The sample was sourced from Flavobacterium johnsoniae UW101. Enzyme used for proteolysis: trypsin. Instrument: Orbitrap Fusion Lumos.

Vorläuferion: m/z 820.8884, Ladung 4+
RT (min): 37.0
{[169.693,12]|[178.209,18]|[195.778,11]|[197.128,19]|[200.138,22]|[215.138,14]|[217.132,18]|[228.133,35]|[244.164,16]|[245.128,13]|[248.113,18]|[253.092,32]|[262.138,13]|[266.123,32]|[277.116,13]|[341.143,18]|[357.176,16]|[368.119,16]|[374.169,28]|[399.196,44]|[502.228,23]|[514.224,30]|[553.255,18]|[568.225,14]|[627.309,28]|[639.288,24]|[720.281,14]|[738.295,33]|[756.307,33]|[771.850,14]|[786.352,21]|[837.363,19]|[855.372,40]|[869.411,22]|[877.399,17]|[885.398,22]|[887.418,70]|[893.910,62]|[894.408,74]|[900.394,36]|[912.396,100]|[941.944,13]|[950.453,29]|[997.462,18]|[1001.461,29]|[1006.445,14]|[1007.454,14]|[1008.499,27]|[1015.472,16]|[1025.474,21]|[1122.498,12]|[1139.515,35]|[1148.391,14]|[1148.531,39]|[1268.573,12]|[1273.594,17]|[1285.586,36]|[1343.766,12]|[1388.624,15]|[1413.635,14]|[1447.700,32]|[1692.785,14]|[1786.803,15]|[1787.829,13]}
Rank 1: GAHMGGGTSVGLNIELPFEQHFNPYIDHDK
Reliability: 0.99
Other contenders: nothing close
Modified residues: none; Calculated monoisotopic mass: 3279.5407 Da; Error: -4.9 ppm; Matched intensity: 76%; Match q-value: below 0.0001; Source protein: Cytokinin riboside 5'-monophosphate phosphoribohydrolase (Fjoh_4510, A5FBB5); Position in protein: 102-131; Protein's organism: Flavobacterium johnsoniae
Fragment annotation: int(LN-CO) 200.138 | int(PF-CO) 217.132 | int(LN) 228.133 | int(PF) 245.128 | b3-H2O 248.113 | int(DH) 253.092 | y2 262.138 | b3 266.123 | int(FE) 277.116 | int(NIE) 357.176 | int(DHD) 368.119 | int(PFE) 374.169 | y3 399.196 | int(PFEQ) 502.228 | y4 514.224 | b7 568.225 | y5 627.309 | int(PFEQH) 639.288 | b9-H2O 738.295 | b9 756.307 | y12^2 771.850 | int(PFEQHF) 786.352 | b10-H2O 837.363 | b10 855.372 | y7-H2O 869.411 | y14-NH3^2 885.398 | y7 887.418 | y14^2 893.910 | y14^2 13C 894.408 | b11 912.396 | y15-NH3^2 941.944 | y15^2 950.453 | y8 1001.461 | y16-NH3^2 1006.445 | b12-H2O 1007.454 | b12 1025.474 | b13-NH3 1122.498 | b13 1139.515 | y9 1148.531 | y10-NH3 1268.573 | y10 1285.586 | y11 1413.635 | y14 1786.803